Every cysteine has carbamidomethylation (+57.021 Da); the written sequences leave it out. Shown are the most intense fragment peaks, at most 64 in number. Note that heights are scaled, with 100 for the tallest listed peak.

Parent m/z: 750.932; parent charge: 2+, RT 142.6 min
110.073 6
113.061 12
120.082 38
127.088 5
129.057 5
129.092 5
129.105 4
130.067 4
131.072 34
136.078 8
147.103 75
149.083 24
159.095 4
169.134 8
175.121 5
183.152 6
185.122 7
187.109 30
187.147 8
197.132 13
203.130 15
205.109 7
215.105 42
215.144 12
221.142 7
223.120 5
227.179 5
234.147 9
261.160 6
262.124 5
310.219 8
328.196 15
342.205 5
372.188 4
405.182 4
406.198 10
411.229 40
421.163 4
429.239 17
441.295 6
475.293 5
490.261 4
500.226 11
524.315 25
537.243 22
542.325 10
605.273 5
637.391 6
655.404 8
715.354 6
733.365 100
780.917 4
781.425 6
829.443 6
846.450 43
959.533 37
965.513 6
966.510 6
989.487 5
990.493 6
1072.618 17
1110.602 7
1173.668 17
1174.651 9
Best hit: DVLTLLLPVMGDSK [0.99]
PTMs: none; Formula: C67H117N15O21S; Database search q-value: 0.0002; Protein match: 26S proteasome non-ATPase regulatory subunit 2 (PSMD2, Q13200); Protein positions: 496-509; Taxon: Homo sapiens; Measured neutral mass: 1499.849 Da; Peptide ends: one end was not made by the enzyme
Peak identities:
234.147 y2
406.198 y4
537.243 y5
733.365 y7
846.450 y8
959.533 y9
1072.618 y10
1173.668 y11
215.105 b2
429.239 b4
542.325 b5
655.404 b6
715.354 y7-H2O
411.229 b4-H2O
524.315 b5-H2O
187.109 a2
169.134 internal PV-CO
197.132 internal PV
227.179 internal LL
500.226 internal PVMGD

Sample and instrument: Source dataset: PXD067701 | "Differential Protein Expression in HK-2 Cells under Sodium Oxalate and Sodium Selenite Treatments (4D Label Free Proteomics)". The sample was obtained from Homo sapiens. Recorded for this sample: strain: HK-2; material: cells; treatment: sodium oxalate. Proteolytic enzyme: trypsin. Fragment spectra were generated by HCD and measured on Q Exactive.